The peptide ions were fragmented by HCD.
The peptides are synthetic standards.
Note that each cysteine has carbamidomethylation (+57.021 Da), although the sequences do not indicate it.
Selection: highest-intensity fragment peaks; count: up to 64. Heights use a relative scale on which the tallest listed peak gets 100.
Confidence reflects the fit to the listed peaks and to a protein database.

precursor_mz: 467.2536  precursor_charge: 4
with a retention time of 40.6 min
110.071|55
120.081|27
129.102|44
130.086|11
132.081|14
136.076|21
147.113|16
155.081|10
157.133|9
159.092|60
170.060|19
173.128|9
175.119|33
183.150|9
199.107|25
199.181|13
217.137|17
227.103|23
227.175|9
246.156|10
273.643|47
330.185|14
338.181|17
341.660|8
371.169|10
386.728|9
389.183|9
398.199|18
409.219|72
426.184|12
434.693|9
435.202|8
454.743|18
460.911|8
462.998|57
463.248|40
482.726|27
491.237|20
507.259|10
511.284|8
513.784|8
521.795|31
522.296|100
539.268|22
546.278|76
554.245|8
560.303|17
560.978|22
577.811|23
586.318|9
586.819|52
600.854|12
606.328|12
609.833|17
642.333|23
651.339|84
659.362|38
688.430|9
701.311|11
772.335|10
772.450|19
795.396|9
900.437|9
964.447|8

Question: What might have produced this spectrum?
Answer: WHRDLCLLLLHAYR, very strong, 99%

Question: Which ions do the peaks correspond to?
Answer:
* 175.119 = y1
* 338.181 = y2
* 409.219 = y3
* 546.278 = y4
* 273.643 = y4++
* 659.362 = y5
* 330.185 = y5++
* 772.450 = y6
* 386.728 = y6++
* 434.693 = b6++
* 491.237 = b7++
* 642.333 = y5-NH3
* 426.184 = b6-NH3++
* 964.447 = b7-NH3
* 482.726 = b7-NH3++
* 539.268 = b8-NH3++
* 462.998 = prec-NH3++++
* 199.181 = int LL-CO
* 227.175 = int LL
* 110.071 = H immonium
* 136.076 = Y immonium
* 159.092 = W immonium
* 463.248 = prec-NH3++++ iso1

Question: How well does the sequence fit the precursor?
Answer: Calc. m/z 467.2543, error -1.6 ppm.

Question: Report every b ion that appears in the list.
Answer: b6 and b7.